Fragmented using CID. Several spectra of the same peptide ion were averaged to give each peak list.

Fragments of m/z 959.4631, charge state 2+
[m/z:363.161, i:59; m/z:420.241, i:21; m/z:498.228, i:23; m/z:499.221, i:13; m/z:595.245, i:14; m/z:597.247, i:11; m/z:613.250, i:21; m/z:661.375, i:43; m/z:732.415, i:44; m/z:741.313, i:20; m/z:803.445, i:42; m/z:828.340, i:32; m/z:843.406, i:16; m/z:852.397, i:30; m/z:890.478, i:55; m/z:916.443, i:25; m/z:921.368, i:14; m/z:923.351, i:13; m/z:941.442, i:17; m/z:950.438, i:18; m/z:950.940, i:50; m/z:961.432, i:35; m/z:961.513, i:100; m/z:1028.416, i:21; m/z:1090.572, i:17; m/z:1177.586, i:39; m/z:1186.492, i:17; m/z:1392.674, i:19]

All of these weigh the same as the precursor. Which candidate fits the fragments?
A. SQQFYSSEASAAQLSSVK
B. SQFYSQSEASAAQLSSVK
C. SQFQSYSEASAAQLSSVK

Option B. Matched b and y ions per candidate: 12 for A, 15 for B and 13 for C.

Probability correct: 0.99
Annotated peaks:
ion	m/z
b3	363.161
y4	420.241
b5-H2O	595.245
b5	613.250
y6	661.375
y7	732.415
b6	741.313
y8	803.445
b7	828.340
y16-NH3++	843.406
y9	890.478
parent-H2O++	950.438
parent-NH3++	950.940
y10	961.513
b9	1028.416
y11	1090.572
y12	1177.586
b11	1186.492
y14	1392.674